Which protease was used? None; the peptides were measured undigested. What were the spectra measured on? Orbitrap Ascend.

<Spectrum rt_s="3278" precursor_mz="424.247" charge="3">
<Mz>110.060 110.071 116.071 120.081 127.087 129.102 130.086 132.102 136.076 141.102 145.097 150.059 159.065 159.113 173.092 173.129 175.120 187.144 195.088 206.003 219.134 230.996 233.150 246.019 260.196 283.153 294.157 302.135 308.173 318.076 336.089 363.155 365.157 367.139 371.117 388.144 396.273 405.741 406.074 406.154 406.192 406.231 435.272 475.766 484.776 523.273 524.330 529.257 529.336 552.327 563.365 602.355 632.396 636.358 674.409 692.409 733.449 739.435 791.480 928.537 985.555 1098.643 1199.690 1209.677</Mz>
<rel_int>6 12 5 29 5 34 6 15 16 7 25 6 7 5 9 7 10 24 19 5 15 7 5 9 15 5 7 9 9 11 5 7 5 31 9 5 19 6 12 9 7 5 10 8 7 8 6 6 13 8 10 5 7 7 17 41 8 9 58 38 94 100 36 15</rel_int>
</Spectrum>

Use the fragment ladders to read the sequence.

Precursor record: m/z 424.247 | charge 3+ | neutral mass 1269.719 Da.

y ions: C-terminus first, starting mass water plus a proton (19.018):
y1 175.120: +156.102 = R
y3 435.272: +260.152 = a gap, perhaps F + L/I
y4 563.365: +128.093 = K
y5 692.409: +129.044 = E
y6 791.480: +99.071 = V
y7 928.537: +137.057 = H
y8 985.555: +57.018 = G
y9 1098.643: +113.088 = L/I
y10 1199.690: +101.047 = T
What is left from the last y ion to MH+: 71.04 = A

Putting the steps together: ATLGHVEK[260.152 Da]R. This is not a full sequence. Mass does not tell L from I, so L stands for either.

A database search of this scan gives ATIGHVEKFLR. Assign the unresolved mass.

The gap of 260.152 is FL, calculated 260.152.
Whole peptide: calculated 1269.719 Da, measured 1269.719.

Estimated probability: 0.99
Fragment annotation: 1098.643 is y9, 985.555 is y8, 791.480 is y6, 692.409 is y5, 928.537 is y7, 1199.690 is y10, 120.081 is imm F, 145.097 is a2, 195.088 is int GH, 110.071 is imm H, 175.120 is y1, 435.272 is y3, 563.365 is y4, 308.173 is int IGH, 173.092 is b2, 294.157 is int GHV